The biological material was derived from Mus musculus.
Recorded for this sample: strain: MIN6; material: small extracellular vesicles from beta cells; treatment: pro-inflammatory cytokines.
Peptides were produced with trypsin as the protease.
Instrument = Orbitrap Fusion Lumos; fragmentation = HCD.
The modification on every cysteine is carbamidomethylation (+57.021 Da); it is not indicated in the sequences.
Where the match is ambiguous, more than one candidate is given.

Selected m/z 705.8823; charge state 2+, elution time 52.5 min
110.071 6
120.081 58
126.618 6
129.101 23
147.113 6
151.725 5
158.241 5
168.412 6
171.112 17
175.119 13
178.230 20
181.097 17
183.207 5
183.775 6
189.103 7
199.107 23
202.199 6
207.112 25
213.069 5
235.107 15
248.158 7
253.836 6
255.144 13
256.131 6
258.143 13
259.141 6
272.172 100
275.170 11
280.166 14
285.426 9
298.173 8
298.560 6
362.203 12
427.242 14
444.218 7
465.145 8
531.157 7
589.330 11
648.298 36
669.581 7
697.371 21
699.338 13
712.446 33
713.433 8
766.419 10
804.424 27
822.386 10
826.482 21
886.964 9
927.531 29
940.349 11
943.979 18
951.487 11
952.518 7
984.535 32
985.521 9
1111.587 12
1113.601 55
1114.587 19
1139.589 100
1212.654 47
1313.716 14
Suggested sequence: PTVGETNPLNIQK
Confidence: confident
Competing matches: none found
Modified residues: none | Chemical formula: C61H103N17O21 | Calculated mass: 1409.7514 Da | Error: -1.0 ppm | Explained intensity: 33% | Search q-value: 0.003 | Source protein: Inter-alpha-trypsin inhibitor heavy chain H4 (ITIH4, Q3T052) | Location: 389-401 | Species: Bos taurus | Measured neutral mass: 1409.750 Da | Termini: one end was not made by the enzyme
What each peak is:
ion	m/z
y1 +K	147.113
y2 +Q	275.170
y6	712.446
y7 +N	826.482
y8 +T	927.531
y10 +GE	1113.601
y11 +V	1212.654
y12 +T	1313.716
b2 +PT	199.107
b3 +V	298.173
b7	699.338
y1-18	129.101
y2-17	258.143
b2-18	181.097
b3-18	280.166
a2	171.112
parent-17^2+	697.371